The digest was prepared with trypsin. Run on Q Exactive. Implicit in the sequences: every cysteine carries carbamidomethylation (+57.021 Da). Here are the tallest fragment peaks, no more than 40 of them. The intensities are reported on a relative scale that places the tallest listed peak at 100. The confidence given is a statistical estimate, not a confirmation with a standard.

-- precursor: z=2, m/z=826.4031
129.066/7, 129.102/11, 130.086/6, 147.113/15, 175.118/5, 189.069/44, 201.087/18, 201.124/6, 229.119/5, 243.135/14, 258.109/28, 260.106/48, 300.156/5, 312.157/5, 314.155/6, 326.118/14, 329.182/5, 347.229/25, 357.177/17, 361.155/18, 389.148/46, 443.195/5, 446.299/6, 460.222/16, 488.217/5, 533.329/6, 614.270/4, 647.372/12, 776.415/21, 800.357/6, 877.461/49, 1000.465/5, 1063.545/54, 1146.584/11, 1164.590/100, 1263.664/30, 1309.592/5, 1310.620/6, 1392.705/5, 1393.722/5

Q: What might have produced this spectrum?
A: MGAEVTWTENSVTVK
Chance of being right: 99%
Next best: -

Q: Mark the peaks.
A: [(147.113, "y1+"), (347.229, "y3+"), (446.299, "y4+"), (533.329, "y5+"), (647.372, "y6+"), (776.415, "y7+"), (877.461, "y8+"), (1063.545, "y9+"), (1164.590, "y10+"), (1263.664, "y11+"), (1392.705, "y12+"), (189.069, "b2+"), (260.106, "b3+"), (389.148, "b4+"), (488.217, "b5+"), (129.102, "y1-H2O+"), (130.086, "y1-NH3+"), (1146.584, "y10-H2O+"), (361.155, "a4+"), (460.222, "a5+"), (129.066, "GA internal"), (201.087, "AE internal"), (201.124, "VT internal"), (229.119, "EV internal"), (258.109, "GAE internal"), (300.156, "AEV internal"), (357.177, "GAEV internal")]